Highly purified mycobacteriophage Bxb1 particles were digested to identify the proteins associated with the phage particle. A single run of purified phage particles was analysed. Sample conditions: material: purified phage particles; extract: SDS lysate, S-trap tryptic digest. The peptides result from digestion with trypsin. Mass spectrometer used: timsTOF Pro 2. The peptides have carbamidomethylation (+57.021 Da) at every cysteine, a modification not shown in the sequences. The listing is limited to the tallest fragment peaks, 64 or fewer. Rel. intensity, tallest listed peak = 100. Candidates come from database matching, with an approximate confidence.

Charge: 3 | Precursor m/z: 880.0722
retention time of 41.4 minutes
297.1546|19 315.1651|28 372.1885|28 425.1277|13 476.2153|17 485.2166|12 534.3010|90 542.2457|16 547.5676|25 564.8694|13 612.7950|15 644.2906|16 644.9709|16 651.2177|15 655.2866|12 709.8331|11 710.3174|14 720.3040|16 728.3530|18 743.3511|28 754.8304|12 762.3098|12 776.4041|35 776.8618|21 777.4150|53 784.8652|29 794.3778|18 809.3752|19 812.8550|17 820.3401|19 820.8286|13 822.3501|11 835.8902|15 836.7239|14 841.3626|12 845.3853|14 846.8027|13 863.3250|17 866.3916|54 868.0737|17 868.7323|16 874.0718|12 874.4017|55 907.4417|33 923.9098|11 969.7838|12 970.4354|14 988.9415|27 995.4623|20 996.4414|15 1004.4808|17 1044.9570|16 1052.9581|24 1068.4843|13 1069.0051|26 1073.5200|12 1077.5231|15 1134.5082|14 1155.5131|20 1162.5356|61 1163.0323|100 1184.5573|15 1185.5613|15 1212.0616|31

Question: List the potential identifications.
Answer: NTVGMESLHWPTTNYMNQPYVR
Confidence: 99%
Could also be: nothing close

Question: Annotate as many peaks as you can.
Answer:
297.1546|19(b3-18) 315.1651|28(b3) 372.1885|28(b4) 425.1277|13(?) 476.2153|17(b9-18(2+)) 485.2166|12(b5-18) 534.3010|90(y4) 542.2457|16(?) 547.5676|25(?) 564.8694|13(?) 612.7950|15(?) 644.2906|16(?) 644.9709|16(?) 651.2177|15(?) 655.2866|12(?) 709.8331|11(?) 710.3174|14(?) 720.3040|16(?) 728.3530|18(?) 743.3511|28(?) 754.8304|12(?) 762.3098|12(?) 776.4041|35(y6) 776.8618|21(?) 777.4150|53(?) 784.8652|29(b14(2+)) 794.3778|18(?) 809.3752|19(?) 812.8550|17(?) 820.3401|19(?) 820.8286|13(?) 822.3501|11(?) 835.8902|15(?) 836.7239|14(?) 841.3626|12(?) 845.3853|14(?) 846.8027|13(?) 863.3250|17(?) 866.3916|54(b15(2+)) 868.0737|17(?) 868.7323|16(?) 874.0718|12(precursor-18(3+)) 874.4017|55(precursor-17(3+)) 907.4417|33(y7) 923.9098|11(?) 969.7838|12(?) 970.4354|14(?) 988.9415|27(b17(2+)) 995.4623|20(y16-17(2+)) 996.4414|15(?) 1004.4808|17(?) 1044.9570|16(?) 1052.9581|24(b18(2+)) 1068.4843|13(y17(2+)) 1069.0051|26(?) 1073.5200|12(?) 1077.5231|15(?) 1134.5082|14(?) 1155.5131|20(b10) 1162.5356|61(y19(2+)) 1163.0323|100(y19(2+) M+1) 1184.5573|15(y9) 1185.5613|15(y9 M+1) 1212.0616|31(y20(2+))

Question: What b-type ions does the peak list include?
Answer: b3, b4, b10, b14, b15, b17 and b18.

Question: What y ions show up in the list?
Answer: y4, y6, y7, y9, y17, y19 and y20.

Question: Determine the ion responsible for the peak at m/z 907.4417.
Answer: Ion: y7. m/z: 907.4417. Corresponds to the last 7 residues (MNQPYVR), charge 1+.